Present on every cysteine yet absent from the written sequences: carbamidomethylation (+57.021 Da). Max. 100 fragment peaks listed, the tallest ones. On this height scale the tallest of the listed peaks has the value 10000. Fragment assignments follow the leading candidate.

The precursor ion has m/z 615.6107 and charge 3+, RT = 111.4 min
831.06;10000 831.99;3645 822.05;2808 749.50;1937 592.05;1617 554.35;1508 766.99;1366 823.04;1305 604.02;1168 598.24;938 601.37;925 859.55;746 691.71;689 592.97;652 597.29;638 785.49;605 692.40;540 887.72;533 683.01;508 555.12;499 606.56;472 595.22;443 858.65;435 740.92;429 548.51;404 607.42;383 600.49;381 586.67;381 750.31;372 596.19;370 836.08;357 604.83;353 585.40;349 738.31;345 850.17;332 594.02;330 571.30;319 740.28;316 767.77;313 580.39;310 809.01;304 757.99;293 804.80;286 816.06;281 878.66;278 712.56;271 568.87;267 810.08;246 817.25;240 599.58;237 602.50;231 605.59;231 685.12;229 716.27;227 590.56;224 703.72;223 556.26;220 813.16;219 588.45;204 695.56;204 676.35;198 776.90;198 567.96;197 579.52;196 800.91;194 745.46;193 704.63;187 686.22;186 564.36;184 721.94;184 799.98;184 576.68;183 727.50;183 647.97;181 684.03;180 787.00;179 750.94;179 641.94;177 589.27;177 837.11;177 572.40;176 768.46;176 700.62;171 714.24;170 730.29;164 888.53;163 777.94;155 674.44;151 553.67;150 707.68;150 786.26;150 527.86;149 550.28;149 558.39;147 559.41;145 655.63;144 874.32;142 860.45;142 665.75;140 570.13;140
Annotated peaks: none
Best candidate: unassigned
Neutral mass: 1843.810 Da

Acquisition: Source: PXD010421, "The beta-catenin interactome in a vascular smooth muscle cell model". This sample is of Rattus norvegicus origin. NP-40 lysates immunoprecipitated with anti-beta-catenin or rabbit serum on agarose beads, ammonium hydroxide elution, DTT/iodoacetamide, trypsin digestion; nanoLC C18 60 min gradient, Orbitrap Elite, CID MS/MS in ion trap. Experimental condition: strain: A10 (ATCC CRL-1476); material: aortic vascular smooth muscle cells; medium: high glucose DMEM with 10% fetal bovine serum; treatment: rabbit serum control pull-down; extract: immunoprecipitate eluate. Enzyme: trypsin. Acquired on LTQ Orbitrap Elite with CID. Fragment tolerance: 0.5 m/z.